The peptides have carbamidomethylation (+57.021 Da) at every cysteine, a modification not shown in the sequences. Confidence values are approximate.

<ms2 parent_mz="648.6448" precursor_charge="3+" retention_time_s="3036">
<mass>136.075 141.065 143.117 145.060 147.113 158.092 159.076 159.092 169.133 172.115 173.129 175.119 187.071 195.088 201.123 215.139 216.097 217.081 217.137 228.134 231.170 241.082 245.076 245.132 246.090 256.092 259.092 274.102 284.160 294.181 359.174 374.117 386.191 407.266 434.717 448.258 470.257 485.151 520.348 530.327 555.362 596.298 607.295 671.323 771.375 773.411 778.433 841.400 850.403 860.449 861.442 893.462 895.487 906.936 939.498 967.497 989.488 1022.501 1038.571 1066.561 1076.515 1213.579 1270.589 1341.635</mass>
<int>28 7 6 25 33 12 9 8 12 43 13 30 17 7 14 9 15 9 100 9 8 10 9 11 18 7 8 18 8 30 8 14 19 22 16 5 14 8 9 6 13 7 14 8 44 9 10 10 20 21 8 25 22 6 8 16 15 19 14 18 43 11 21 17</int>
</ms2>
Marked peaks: y1+ (175.119); y4+ (530.327); y7+ (773.411); y8+ (860.449); y9+ (989.488); y10+ (1076.515); y11+ (1213.579); y11++ (607.295); y12+ (1270.589); y13+ (1341.635); y13++ (671.323); y17++ (850.403); y18++ (906.936); b2+ (245.132); b4+ (359.174); b9++ (434.717); y1-NH3+ (158.092); y17-H2O++ (841.400); a2+ (217.137); int LGG (228.134); int GGM (246.090); int ESG-H2O (256.092); int ESG (274.102)
Potential peptides:
1. MLGGMLAGHSESGGELIER (prob. 99%)
Modified residues: none | Theoretical neutral mass: 1942.9241 Da | Mass error: -5.9 ppm | Bond coverage: 12 of 18 | Source protein: GMP reductase 2 (GMPR2, Q9P2T1) | Species: Homo sapiens | Order not shown by the fragments: M5-L6, G13-E15, L16-E18

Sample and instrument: The sample derives from Homo sapiens. Sample details: clinical group: rheumatoid arthritis; material: CD14+ monocytes; treatment: tocilizumab; time: 4 months; method: LC-MS/MS Q Exactive. Fragmented by HCD.